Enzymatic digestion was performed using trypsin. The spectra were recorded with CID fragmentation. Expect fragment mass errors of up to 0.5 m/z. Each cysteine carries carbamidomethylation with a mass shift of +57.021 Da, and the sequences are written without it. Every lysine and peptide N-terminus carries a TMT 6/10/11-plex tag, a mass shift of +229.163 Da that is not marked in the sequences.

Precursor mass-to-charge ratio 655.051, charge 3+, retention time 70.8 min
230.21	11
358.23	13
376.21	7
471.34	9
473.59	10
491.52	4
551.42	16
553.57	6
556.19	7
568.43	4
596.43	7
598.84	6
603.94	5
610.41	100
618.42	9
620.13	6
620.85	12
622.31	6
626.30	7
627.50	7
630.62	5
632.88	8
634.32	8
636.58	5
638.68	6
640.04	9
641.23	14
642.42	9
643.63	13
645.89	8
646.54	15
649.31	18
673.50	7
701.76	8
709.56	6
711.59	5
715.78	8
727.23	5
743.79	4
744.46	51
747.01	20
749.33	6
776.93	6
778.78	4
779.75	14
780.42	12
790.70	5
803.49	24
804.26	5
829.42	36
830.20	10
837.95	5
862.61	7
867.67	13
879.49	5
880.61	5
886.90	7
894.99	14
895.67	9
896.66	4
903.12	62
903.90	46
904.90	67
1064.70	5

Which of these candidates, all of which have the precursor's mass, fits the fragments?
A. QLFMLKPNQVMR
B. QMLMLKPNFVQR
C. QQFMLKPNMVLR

A: QLFMLKPNQVMR. Ion types: b and y; matched: 15 for A, 3 for B and 4 for C.

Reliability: 0.99
Peak labels:
610.41,b6++
744.46,y6
829.42,b10++
803.49,y11++
747.01,y10++
649.31,precursor-H2O+++
551.42,y7++
894.99,b11++
358.23,b1
780.42,b9++
471.34,b2
618.42,b3
862.61,b5
673.50,y9++
749.33,b4